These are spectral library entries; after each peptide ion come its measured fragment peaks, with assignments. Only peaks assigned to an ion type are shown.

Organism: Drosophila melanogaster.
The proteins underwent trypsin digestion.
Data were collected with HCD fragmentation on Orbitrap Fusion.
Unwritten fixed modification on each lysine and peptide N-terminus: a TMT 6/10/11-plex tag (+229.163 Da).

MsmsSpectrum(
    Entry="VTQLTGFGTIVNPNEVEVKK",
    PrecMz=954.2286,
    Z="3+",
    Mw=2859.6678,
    ms2=[(120.081, 24, "Imm-F"), (212.102, 13, "internal-NP"), (230.113, 8, "internal-TQ"), (230.169, 100, "whole tag"), (301.243, 25, "a1"), (329.237, 39, "b1"), (341.144, 16, "internal-PNE"), (376.274, 36, "y1"), (416.803, 11, "y3^2"), (430.285, 26, "b2"), (481.324, 11, "y4^2"), (530.348, 10, "a3"), (530.858, 14, "y5^2"), (540.333, 7, "b3-H2O"), (558.343, 67, "b3"), (586.375, 7, "y6-H2O^2"), (643.432, 13, "a4"), (671.427, 60, "b4"), (700.927, 69, "y8^2"), (733.531, 44, "y2"), (749.436, 7, "y9-NH3^2"), (754.464, 8, "b5-H2O"), (757.949, 18, "y9^2"), (772.474, 53, "b5"), (807.482, 8, "y10^2"), (811.485, 7, "b6-H2O"), (829.496, 69, "b6"), (832.600, 31, "y3"), (948.566, 17, "a7"), (961.642, 39, "y4"), (976.564, 35, "b7"), (1033.585, 32, "b8"), (1060.710, 26, "y5"), (1106.638, 10, "a9"), (1116.622, 32, "b9-H2O"), (1134.632, 54, "b9"), (1189.752, 15, "y6"), (1229.706, 14, "b10-H2O"), (1247.719, 23, "b10"), (1303.795, 10, "y7"), (1346.784, 16, "b11"), (1400.847, 59, "y8"), (1460.828, 15, "b12"), (1461.829, 16, "b12 M+1"), (1514.888, 19, "y9"), (1613.957, 7, "y10"), (1614.960, 9, "y10 M+1")]
)
ID confidence: confident